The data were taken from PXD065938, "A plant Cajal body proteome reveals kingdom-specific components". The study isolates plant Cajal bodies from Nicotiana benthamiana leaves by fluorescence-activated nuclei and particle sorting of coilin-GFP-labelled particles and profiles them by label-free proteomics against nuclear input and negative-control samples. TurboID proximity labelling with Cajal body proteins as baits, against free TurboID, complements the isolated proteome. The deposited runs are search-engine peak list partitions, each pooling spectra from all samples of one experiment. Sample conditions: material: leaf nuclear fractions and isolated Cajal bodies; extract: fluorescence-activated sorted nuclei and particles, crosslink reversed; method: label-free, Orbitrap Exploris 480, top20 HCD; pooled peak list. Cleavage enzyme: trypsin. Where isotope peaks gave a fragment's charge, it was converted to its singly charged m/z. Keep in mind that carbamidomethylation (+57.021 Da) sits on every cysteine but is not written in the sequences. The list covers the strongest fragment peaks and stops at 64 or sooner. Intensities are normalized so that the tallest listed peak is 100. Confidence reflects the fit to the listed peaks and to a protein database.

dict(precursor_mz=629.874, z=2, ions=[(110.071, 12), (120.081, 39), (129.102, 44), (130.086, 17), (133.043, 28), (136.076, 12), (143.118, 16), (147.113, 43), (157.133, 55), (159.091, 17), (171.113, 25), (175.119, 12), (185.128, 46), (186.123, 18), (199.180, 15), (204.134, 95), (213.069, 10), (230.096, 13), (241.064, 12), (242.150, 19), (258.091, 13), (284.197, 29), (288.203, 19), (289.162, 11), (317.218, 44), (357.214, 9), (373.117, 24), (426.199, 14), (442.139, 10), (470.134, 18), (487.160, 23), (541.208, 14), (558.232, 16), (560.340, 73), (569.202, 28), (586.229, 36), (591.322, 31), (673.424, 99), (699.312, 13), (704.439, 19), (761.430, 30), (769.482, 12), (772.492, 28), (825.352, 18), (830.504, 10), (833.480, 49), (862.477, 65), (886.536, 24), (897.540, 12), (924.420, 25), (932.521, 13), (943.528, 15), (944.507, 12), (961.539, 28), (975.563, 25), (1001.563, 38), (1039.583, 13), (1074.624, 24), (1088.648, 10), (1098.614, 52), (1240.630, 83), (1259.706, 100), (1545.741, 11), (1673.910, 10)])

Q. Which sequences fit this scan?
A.
  AILQELM[+15.9949]VVVK, probability 0.99

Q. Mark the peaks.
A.
- 129.10: y(1)-H2O
- 130.09: y(1)-NH3
- 147.11: y(1)
- 157.13: a(2)
- 185.13: b(2)
- 704.44: y(6)
- 769.48: y(7)-CH4SO
- 833.48: y(7)
- 897.54: y(8)-CH4SO
- 943.53: y(8)-H2O
- 944.51: y(8)-NH3
- 961.54: y(8)
- 1074.62: y(9)

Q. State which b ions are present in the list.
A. b2.

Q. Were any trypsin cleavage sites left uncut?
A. Missed cleavages: none.

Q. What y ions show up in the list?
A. y1, y6, y7, y8 and y9.